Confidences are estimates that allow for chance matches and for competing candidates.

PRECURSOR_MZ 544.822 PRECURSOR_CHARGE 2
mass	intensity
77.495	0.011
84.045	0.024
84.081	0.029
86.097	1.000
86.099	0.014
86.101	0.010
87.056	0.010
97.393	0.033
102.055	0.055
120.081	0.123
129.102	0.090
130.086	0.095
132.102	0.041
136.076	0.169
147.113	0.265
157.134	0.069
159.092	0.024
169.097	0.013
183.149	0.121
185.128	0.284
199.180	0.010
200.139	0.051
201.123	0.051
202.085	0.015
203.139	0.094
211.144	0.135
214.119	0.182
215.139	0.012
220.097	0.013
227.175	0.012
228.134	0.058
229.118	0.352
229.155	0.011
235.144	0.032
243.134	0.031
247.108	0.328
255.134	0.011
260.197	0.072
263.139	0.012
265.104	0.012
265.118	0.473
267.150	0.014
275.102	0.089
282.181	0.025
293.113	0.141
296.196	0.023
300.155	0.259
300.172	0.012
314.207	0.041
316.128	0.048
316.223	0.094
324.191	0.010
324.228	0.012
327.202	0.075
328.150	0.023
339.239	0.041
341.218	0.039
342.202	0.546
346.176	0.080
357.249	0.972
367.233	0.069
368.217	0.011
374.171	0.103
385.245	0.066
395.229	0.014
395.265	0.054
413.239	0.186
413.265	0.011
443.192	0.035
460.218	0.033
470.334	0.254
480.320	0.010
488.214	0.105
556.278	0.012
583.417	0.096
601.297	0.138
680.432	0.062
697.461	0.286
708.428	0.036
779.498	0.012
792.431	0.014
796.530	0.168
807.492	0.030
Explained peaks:
mz,ion
84.045,imm E-H2O
84.081,imm K-NH3
86.097,imm L/I
87.056,imm N
102.055,a(1)
129.102,y(1)-H2O
130.086,y(1)-NH3
136.076,imm Y
147.113,y(1)
183.149,LP-CO internal
199.180,LL-CO internal
200.139,NL-CO internal
211.144,LP internal
214.119,VN internal
227.175,LL internal
228.134,NL internal
235.144,YV-CO internal
260.197,y(2)
263.139,YV internal
265.118,a(2)
275.102,b(2)-H2O
293.113,b(2)
324.228,LLP internal
327.202,VNL internal
339.239,y(3)-H2O
341.218,NLL internal
357.249,y(3)
374.171,b(3)-H2O
470.334,y(4)
488.214,b(4)-H2O
583.417,y(5)
601.297,b(5)-H2O
680.432,y(6)-NH3
697.461,y(6)
779.498,y(7)-NH3
796.530,y(7)
Candidate: EYVNLLPLK (prob. 0.99)
Molecular formula: C52H85N11O14
Intensity explained: 62%
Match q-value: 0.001
Source protein: Uncharacterized protein (PLOB_00047237, A0ABN8PV23)
Residues the ladder does not order: E1-Y2

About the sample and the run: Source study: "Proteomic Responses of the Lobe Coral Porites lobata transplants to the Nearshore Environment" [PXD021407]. Sampled organism(s): Porites lobata. Coral host S9 fraction in 6 M urea, centrifuged to remove zooxanthellae; reduced, alkylated, trypsin-digested; nanoLC C18 (5-35% acetonitrile, 90 min) on Q Exactive, top-20 DDA, triplicate injections, QC every 5th injection. Conditions of this sample: material: coral fragment; extract: host S9 post-mitochondrial protein fraction, tryptic digest. Digestion protease: trypsin. The mass spectrometer used was Q Exactive, with HCD as the fragmentation method.